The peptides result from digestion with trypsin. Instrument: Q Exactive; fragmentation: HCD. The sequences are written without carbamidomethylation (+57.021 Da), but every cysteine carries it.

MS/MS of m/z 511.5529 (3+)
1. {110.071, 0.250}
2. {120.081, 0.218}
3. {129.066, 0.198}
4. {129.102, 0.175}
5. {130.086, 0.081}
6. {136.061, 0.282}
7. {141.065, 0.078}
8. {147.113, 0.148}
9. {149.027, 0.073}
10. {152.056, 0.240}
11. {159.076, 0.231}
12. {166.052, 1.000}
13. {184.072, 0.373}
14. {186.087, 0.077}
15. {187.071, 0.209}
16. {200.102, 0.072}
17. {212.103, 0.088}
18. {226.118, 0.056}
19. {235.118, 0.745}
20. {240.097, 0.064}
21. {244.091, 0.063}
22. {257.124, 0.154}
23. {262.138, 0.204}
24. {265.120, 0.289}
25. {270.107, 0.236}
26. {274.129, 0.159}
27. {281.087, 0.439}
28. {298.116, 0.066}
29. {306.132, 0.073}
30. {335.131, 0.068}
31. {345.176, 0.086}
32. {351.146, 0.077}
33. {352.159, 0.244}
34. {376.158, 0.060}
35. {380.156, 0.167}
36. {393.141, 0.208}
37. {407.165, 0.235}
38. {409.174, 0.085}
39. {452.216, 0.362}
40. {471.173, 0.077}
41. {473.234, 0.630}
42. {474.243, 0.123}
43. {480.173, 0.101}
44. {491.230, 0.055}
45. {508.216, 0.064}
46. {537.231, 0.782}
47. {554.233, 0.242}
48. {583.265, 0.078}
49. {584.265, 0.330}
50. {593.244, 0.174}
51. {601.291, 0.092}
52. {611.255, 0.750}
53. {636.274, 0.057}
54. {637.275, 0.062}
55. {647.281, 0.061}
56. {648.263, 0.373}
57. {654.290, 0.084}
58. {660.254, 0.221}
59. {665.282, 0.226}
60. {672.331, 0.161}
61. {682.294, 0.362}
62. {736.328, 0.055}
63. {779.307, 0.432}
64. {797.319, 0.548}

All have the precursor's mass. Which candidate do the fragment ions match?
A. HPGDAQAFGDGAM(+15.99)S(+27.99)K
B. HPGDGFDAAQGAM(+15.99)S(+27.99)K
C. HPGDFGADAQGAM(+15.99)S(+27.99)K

(C)
Count the b and y ions that match: 6 for A, 11 for B and 13 for C.

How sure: 90%
Fragment annotation: y5 (537.231), b6 (611.255), b2 (235.118), y5-CH4SO (473.234), b8 (797.319), b8-H2O (779.307), y6-NH3 (648.263), b7 (682.294), immonium H (110.071), b5 (554.233), internal PGD (270.107), b4 (407.165), internal AD-CO (159.076), y6 (665.282), immonium F (120.081), internal AD (187.071), y2 (262.138), internal GA (129.066), y1-H2O (129.102), b6-H2O (593.244), y7-CH4SO (672.331), b3-H2O (274.129), internal AQG (257.124), y1 (147.113), y6-CH4SO (601.291), y3-CH4SO (345.176), y3 (409.174), y1-NH3 (130.086), internal QG (186.087), b6²⁺ (306.132), internal AQ (200.102), internal GAD (244.091), y6-H2O (647.281), y7 (736.328)